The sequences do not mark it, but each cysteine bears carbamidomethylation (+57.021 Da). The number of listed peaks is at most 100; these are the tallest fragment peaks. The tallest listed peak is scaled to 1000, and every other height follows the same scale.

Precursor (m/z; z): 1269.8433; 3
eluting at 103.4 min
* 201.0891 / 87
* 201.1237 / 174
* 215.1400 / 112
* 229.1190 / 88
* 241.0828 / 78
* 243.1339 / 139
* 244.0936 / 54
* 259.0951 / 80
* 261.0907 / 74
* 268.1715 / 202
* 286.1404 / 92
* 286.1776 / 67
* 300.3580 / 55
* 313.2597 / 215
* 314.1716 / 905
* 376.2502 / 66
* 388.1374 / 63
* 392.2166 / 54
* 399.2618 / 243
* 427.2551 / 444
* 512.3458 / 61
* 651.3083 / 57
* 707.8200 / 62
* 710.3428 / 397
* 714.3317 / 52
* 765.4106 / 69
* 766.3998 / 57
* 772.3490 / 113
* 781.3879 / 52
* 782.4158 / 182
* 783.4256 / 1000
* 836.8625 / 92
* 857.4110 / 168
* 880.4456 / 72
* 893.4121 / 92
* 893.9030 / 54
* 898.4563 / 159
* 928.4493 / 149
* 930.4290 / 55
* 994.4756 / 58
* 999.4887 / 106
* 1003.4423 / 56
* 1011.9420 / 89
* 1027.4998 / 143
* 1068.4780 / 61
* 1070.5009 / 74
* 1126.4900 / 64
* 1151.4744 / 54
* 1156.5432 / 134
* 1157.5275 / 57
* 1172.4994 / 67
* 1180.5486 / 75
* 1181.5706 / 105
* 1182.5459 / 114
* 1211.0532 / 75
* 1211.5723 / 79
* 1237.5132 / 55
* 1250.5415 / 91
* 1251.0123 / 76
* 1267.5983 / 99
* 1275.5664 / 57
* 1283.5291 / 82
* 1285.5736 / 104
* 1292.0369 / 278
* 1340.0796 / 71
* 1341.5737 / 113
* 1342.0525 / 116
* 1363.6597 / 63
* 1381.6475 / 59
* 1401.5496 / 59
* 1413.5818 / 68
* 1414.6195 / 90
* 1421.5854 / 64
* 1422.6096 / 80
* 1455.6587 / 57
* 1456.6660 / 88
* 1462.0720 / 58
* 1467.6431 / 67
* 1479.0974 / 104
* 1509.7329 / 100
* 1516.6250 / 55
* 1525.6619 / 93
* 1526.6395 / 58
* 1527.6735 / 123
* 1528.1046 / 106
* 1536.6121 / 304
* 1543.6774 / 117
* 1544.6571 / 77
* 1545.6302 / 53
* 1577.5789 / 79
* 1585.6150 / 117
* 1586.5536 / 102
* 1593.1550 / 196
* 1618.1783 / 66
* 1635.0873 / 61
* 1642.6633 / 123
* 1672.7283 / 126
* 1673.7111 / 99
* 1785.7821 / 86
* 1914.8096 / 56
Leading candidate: LAEIIDDCVT(+79.97)S(+79.97)EEEEELEEEEEEDPEEDR(+6.02)K(+4.03)
Probability correct: 0.98
Mods: phosphorylation on T10, phosphorylation on S11, a heavy SILAC label on R29 and a SILAC label on K30 | Molecular formula: C141[13C]6H227[2H]4N35O76P2S | Monoisotopic mass: 3806.4935 Da | Error: +3.8 ppm | Explained intensity: 49% | Neutral mass: 3806.508 Da | Order taken from the database: L1-E3, I5-C8, V9-E12, P25-D28, R29-K30
Annotated peaks:
m/z 201.0891: AE internal
m/z 201.1237: ID-CO internal
m/z 215.1400: EI-CO internal
m/z 229.1190: ID internal
m/z 241.0828: EE-H2O internal
m/z 243.1339: EI internal
m/z 259.0951: EE internal
m/z 286.1776: a3+
m/z 313.2597: y2+
m/z 314.1716: b3+
m/z 388.1374: EEE internal
m/z 392.2166: y6++
m/z 399.2618: a4+
m/z 427.2551: b4+
m/z 707.8200: y11++
m/z 765.4106: y6-H2O+
m/z 766.3998: y6-NH3+
m/z 772.3490: y12++
m/z 783.4256: y6+
m/z 836.8625: y13++
m/z 880.4456: y7-H2O+
m/z 893.4121: y14++
m/z 898.4563: y7+
m/z 930.4290: b8+
m/z 1027.4998: y8+
m/z 1151.4744: y18++
m/z 1156.5432: y9+
m/z 1285.5736: y10+
m/z 1414.6195: y11+
m/z 1525.6619: y12-H2O+
m/z 1526.6395: y12-NH3+
m/z 1528.1046: y24-H3PO4++
m/z 1543.6774: y12+
m/z 1585.6150: y25-H3PO4++
m/z 1672.7283: y13+
m/z 1785.7821: y14+
m/z 1914.8096: y15+

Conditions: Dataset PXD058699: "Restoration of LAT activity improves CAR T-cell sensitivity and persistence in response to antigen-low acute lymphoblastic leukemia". The sample material stems from Homo sapiens. Sample details: strain: Jurkat (CD22BBz CAR clone) co-incubated with NALM6; material: cells; time: 15 min co-incubation; extract: phosphopeptides (TiO2 and Fe-NTA enrichment); fraction: high pH fraction 6. Digested with trypsin. Instrument: Q Exactive HF-X (fragmentation by HCD).